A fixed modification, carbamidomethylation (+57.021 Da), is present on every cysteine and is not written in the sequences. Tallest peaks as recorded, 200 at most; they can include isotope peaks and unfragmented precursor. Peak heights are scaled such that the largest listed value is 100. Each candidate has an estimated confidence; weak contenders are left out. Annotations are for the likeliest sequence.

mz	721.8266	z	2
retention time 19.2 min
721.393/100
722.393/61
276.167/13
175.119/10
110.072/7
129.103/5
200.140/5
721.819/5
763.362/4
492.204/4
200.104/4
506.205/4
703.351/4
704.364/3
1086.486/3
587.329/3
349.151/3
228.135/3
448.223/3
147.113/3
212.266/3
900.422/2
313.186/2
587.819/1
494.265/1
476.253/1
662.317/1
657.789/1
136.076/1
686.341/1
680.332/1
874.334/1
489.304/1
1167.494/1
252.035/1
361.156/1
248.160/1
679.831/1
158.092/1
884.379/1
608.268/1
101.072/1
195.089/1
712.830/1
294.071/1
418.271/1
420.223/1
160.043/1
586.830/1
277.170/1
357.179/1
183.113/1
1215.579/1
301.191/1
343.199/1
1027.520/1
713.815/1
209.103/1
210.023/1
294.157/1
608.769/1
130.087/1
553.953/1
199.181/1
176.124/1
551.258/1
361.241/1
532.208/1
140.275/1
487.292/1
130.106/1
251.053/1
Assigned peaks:
ion	m/z
y1	175.119
y2	276.167
y6	662.317
y7	763.362
y8	900.422
y10	1086.486
y11(2+)	608.268
b2	228.135
b3	357.179
b11	1167.494
y1-NH3	158.092
a2	200.140
p-H2O(2+)	712.830
int. AH	209.103
immonium H	110.072
y1+i	176.124
y2+i	277.170
y11(2+)+i	608.769
Putative peptide: NLEDAHTAEADTR (99%)
Modifications: none
Chemical formula: C57H91N19O25
Intensity explained: 19%
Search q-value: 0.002
Observed mass: 1441.639 Da
Residues whose order the peaks leave open: N1-L2, D4-A5, A8-D11

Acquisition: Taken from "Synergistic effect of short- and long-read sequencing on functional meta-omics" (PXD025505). Sample details: organism: human gut metagenome; material: feces; clinical group: healthy; extract: protein fraction from sequential DNA/RNA/protein extraction, in-gel tryptic digest. The protein sample was treated with trypsin for digestion. Recorded on Q Exactive HF.